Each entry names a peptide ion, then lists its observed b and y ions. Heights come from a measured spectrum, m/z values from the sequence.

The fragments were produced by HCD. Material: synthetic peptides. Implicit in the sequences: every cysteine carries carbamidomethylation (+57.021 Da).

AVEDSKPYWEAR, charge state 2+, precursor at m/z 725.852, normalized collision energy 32
{171.113, 0.210} [b2]
{175.119, 0.100} [y1]
{246.156, 0.150} [y2]
{300.155, 0.040} [b3]
{502.214, 0.040} [b5]
{518.764, 0.070} [y8^2]
{561.278, 0.050} [y4]
{640.799, 0.100} [y10^2]
{690.333, 0.030} [y11^2]
{724.341, 0.040} [y5]
{821.394, 1.000} [y6]
{949.489, 0.150} [y7]
{1036.521, 0.140} [y8]
{1151.548, 0.110} [y9]
{1280.591, 0.200} [y10]

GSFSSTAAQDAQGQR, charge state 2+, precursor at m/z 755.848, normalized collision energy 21
{175.119, 0.220} [y1]
{292.129, 0.060} [b3]
{303.178, 0.070} [y2]
{360.199, 0.570} [y3]
{379.161, 0.210} [b4]
{466.193, 0.070} [b5]
{488.258, 0.280} [y4]
{523.255, 0.030} [y10^2]
{559.295, 0.250} [y5]
{566.771, 0.050} [y11^2]
{567.241, 0.120} [b6]
{610.287, 0.240} [y12^2]
{638.278, 0.240} [b7]
{674.322, 0.570} [y6]
{683.821, 0.210} [y13^2]
{709.315, 0.200} [b8]
{727.337, 0.020} [y14^2]
{802.380, 0.660} [y7]
{837.374, 0.150} [b9]
{873.417, 1.000} [y8]
{944.454, 0.510} [y9]
{952.401, 0.080} [b10]
{1023.438, 0.070} [b11]
{1045.502, 0.320} [y10]
{1132.534, 0.220} [y11]
{1151.496, 0.130} [b12]
{1208.518, 0.020} [b13]
{1219.566, 0.090} [y12]
{1336.576, 0.070} [b14]

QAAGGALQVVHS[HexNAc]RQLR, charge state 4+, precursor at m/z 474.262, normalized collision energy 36
{175.119, 0.330} [y1]
{200.103, 0.100} [b2]
{271.140, 0.020} [b3]
{288.203, 0.030} [y2]
{328.162, 0.040} [b4]
{385.183, 0.020} [b5]
{416.262, 0.020} [y3]
{431.741, 0.050} [y5^2]
{456.220, 0.150} [b6]
{500.270, 0.220} [y6^2]
{536.281, 0.020} [b14^3]
{549.804, 0.490} [y7^2]
{569.304, 0.030} [b7]
{599.339, 0.930} [y8^2]
{663.368, 1.000} [y9^2]
{719.910, 0.280} [y10^2]
{755.428, 0.090} [y11^2]
{783.939, 0.110} [y12^2]
{812.450, 0.190} [y13^2]

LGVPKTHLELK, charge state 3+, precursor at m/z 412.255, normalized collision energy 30
{147.113, 0.170} [y1]
{171.113, 0.120} [b2]
{260.197, 0.170} [y2]
{270.181, 0.020} [b3]
{370.719, 0.010} [y6^2]
{389.239, 0.030} [y3]
{434.766, 0.060} [y7^2]
{483.293, 1.000} [y8^2]
{502.324, 0.060} [y4]
{532.827, 0.030} [y9^2]
{561.338, 0.130} [y10^2]
{639.382, 0.080} [y5]
{740.430, 0.280} [y6]
{868.525, 0.120} [y7]
{965.578, 0.140} [y8]

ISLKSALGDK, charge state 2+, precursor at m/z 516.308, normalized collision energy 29
{147.113, 0.170} [y1]
{201.123, 0.230} [b2]
{262.140, 0.060} [y2]
{319.161, 0.100} [y3]
{359.708, 0.080} [y7^2]
{416.250, 0.330} [y8^2]
{432.245, 0.050} [y4]
{442.302, 0.020} [b4]
{459.766, 1.000} [y9^2]
{503.282, 0.080} [y5]
{529.334, 0.030} [b5]
{590.314, 0.510} [y6]
{600.372, 0.040} [b6]
{713.456, 0.050} [b7]
{718.409, 0.390} [y7]
{831.493, 0.360} [y8]
{885.504, 0.080} [b9]
{918.525, 0.320} [y9]

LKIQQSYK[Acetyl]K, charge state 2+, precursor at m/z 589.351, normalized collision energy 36
{147.113, 0.350} [y1]
{242.186, 0.610} [b2]
{317.218, 1.000} [y2]
{355.270, 0.280} [b3]
{480.282, 0.250} [y3]
{532.809, 0.330} [y8^2]
{567.314, 0.390} [y4]
{695.372, 0.240} [y5]
{823.431, 0.300} [y6]
{861.483, 0.040} [b7]
{936.515, 0.670} [y7]

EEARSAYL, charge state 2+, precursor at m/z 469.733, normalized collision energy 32
{132.102, 1.000} [y1]
{259.092, 0.044} [b2]
{295.165, 0.279} [y2]
{486.231, 0.059} [b4]
{573.263, 0.088} [b5]
{609.336, 0.044} [y5]
{644.300, 0.676} [b6]
{680.373, 0.515} [y6]
{807.363, 0.427} [b7]
{809.415, 0.132} [y7]

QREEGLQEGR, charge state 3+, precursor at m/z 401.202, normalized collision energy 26
{175.119, 0.060} [y1]
{232.140, 0.330} [y2]
{245.124, 0.060} [y4^2]
{272.130, 0.020} [b4^2]
{285.167, 0.020} [b2]
{300.640, 0.070} [b5^2]
{301.666, 0.030} [y5^2]
{357.182, 0.040} [b6^2]
{361.183, 0.650} [y3]
{414.210, 0.030} [b3]
{421.212, 0.010} [b7^2]
{489.242, 0.960} [y4]
{537.270, 0.040} [y9^2]
{543.252, 0.100} [b4]
{600.274, 1.000} [b5]
{602.326, 0.050} [y5]
{659.347, 0.040} [y6]
{713.358, 0.320} [b6]
{841.416, 0.020} [b7]

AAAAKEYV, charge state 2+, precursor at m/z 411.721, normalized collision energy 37
{118.086, 0.320} [y1]
{143.081, 1.000} [b2]
{214.119, 0.180} [b3]
{281.150, 0.120} [y2]
{285.156, 0.050} [b4]
{410.192, 0.020} [y3]
{413.251, 0.020} [b5]
{538.287, 0.210} [y4]
{542.293, 0.080} [b6]
{609.324, 0.160} [y5]
{680.361, 0.120} [y6]
{705.357, 0.030} [b7]
{751.398, 0.030} [y7]